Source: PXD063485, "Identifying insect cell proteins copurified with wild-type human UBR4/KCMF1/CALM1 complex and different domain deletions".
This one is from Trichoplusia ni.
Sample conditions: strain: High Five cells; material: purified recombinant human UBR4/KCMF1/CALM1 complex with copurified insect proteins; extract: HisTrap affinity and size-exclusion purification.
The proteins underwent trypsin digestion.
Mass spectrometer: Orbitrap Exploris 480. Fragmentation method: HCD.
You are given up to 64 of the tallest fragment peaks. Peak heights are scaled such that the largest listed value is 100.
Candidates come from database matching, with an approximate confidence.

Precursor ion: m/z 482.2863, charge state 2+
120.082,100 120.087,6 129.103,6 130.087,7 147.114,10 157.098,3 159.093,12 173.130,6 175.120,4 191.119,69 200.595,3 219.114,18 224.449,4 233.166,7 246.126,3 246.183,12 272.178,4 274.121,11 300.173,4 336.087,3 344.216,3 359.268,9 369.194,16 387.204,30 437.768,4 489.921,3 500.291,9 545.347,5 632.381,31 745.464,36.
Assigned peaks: [(147.114, "y1 +K"), (246.183, "y2 +V"), (359.268, "y3 +L"), (545.347, "y4 +W"), (632.381, "y5 +S"), (745.464, "y6 +L"), (219.114, "b2 +AF"), (129.103, "y1-H2O"), (130.087, "y1-NH3"), (437.768, "y7-H2O++"), (191.119, "a2"), (246.126, "internal SW-CO"), (272.178, "internal WL-CO"), (274.121, "internal SW"), (300.173, "internal WL"), (369.194, "internal LSW-H2O"), (387.204, "internal LSW"), (500.291, "internal LSWL"), (120.082, "imm F"), (159.093, "imm W")]
Interpretation: AFLSWLVK (confidence 99%)
Elemental formula: C49H74N10O10; Theoretical neutral mass: 962.5589 Da; Error: -0.9 ppm; Explained intensity: 90%; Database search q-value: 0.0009; Source protein: DNA helicase (LOC113503603, A0A7E5WL95); Taxon: Trichoplusia ni; Neutral mass: 962.558 Da